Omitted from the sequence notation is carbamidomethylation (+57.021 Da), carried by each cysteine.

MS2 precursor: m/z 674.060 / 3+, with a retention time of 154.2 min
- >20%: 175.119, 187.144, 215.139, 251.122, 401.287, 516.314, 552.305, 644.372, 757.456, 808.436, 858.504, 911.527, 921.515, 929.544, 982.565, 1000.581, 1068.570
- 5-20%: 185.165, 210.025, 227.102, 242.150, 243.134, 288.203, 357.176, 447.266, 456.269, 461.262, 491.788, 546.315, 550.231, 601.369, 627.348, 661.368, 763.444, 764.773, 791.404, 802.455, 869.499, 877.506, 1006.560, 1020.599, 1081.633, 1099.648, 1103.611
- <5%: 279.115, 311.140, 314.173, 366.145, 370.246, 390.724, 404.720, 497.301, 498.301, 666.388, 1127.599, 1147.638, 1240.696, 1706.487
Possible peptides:
1. LKQQYFLVAATLQDIIR	0.99
Chemical formula: C94H154N24O25
Calculated monoisotopic mass: 2019.1517 Da
Intensity explained: 74%
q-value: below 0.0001
From protein: Alpha-1,4 glucan phosphorylase (pygl-1, Q9N5U1)
Protein's organism: Caenorhabditis elegans
Neutral mass: 2019.158 Da
Interpreted peaks:
y1+	175.119
internal TL-CO	187.144
internal TL	215.139
internal LQ	242.150
y2+	288.203
internal YF	311.140
y5-NH3++	314.173
internal LQD	357.176
b3+	370.246
y3+	401.287
b6++	404.720
y8-H2O++	456.269
b7++	461.262
y9-H2O++	491.788
b4+	498.301
y4+	516.314
b9++	546.315
y5-NH3+	627.348
y5+	644.372
b5+	661.368
y6+	757.456
b6-NH3+	791.404
b6+	808.436
y7+	858.504
y8-H2O+	911.527
b7+	921.515
y8+	929.544
y9-H2O+	982.565
y9+	1000.581
b8+	1020.599
y10-H2O+	1081.633
y10+	1099.648

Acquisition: Material from Caenorhabditis elegans was analysed. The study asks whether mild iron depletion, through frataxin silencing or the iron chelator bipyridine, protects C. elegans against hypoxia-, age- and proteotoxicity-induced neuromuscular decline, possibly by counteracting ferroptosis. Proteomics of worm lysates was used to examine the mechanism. Sample details: material: whole worms; extract: tryptic digest of worm lysate. Proteins were digested with trypsin. Spectra from Q Exactive.